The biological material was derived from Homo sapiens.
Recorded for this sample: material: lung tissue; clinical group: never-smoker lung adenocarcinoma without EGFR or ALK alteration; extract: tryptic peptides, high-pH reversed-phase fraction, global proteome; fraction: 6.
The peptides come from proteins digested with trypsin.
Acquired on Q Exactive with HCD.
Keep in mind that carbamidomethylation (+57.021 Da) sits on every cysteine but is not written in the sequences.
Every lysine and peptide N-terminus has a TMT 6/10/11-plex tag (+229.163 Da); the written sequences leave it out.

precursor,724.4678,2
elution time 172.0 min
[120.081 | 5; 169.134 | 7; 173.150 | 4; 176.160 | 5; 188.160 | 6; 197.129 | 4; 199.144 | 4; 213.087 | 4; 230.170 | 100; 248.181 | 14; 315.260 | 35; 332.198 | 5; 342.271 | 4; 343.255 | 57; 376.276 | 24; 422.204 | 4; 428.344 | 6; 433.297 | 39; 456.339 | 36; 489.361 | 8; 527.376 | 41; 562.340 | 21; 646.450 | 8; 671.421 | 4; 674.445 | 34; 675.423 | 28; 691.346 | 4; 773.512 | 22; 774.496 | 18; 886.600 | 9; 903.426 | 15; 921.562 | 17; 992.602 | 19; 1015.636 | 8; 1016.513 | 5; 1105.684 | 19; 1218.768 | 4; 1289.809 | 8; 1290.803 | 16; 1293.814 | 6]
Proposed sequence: IIAFVLEGK
Confidence in the match: 0.99
Modifications: only the fixed ones | Elemental formula: C64[13C]8H120N12[15N]2O16 | Calculated mass: 1446.9216 Da | Mass error: -0.4 ppm | Backbone bonds with an ion: 8 of 8 | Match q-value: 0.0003 | Source protein: Trans-Golgi network integral membrane protein 2 (TGOLN2, O43493) | Protein positions: 409-417 | Precursor neutral mass: 1446.921 Da
Marked peaks:
y1: 376.28
y2: 433.30
y3: 562.34
y4: 675.42
y5: 774.50
y6: 921.56
y7: 992.60
y8: 1105.68
b1: 343.26
b2: 456.34
b3: 527.38
b4: 674.45
b5: 773.51
b6: 886.60
b7: 1015.64
a1: 315.26
a2: 428.34
a4: 646.45
internal IAF: 332.20
F immonium: 120.08
cleaved tag: 230.17